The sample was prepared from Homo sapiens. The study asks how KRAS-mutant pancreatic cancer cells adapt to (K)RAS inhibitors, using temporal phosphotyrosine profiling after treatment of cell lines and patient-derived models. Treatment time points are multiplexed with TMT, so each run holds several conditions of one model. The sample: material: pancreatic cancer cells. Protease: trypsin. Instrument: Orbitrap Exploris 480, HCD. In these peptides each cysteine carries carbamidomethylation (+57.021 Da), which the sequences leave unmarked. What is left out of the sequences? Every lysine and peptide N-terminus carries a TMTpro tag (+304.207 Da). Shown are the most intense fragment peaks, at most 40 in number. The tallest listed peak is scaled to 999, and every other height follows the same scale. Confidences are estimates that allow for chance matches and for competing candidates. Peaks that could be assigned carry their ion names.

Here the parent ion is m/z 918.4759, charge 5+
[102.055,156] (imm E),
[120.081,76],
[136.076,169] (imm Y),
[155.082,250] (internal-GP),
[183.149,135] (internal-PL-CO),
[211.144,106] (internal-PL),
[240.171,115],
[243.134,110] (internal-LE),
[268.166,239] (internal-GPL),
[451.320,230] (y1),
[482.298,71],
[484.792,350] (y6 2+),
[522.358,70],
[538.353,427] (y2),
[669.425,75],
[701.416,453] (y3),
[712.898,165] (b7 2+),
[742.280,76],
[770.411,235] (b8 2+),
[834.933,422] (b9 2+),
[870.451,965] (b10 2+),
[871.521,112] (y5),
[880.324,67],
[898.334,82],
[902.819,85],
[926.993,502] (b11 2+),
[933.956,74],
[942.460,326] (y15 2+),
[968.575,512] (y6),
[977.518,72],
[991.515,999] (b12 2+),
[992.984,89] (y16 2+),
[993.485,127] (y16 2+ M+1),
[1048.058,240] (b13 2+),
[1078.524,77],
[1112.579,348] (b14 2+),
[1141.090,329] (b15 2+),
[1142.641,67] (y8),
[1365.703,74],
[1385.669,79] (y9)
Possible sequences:
* KLDDQSEDEALELEGPLITPGSGSIY(+79.97)SSPGLYSK, probability 99%
PTMs: phosphorylation on Y26
Formula: C181[13C]21H323N40[15N]6O71P
Share of listed intensity explained: 89%
Backbone bonds with an ion: 18 of 33
Protein's organism: Homo sapiens
Order taken from the database: K1-E7, P16-I18, P20-I25, G30-L31